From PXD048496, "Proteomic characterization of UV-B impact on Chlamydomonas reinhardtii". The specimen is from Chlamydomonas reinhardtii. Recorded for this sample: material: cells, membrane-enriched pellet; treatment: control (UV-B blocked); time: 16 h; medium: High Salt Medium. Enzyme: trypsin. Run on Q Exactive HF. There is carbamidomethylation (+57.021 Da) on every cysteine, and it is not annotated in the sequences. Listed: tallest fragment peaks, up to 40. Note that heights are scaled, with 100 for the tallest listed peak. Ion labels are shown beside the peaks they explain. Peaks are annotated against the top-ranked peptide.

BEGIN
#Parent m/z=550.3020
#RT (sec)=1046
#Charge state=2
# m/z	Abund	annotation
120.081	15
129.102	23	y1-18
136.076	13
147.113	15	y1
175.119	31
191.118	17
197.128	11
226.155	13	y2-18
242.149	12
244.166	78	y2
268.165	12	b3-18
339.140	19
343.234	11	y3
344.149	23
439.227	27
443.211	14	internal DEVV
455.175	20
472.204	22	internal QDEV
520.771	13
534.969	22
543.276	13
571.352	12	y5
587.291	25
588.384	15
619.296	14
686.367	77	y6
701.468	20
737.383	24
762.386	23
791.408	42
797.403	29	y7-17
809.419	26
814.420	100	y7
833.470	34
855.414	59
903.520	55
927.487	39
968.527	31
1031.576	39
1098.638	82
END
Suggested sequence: ATLQDEVVPK (very high, 99%)
Modifications: none | Formula: C48H82N12O17 | Theoretical neutral mass: 1098.5921 Da | Precursor error: -2.4 ppm | Share of listed intensity explained: 35% | Protein match: ENTH domain-containing protein (CHLRE_09g393136v5, A0A2K3DEC1) | Protein positions: 46-55 | Organism: Chlamydomonas reinhardtii | Order taken from the database: A1-L3, E6-V7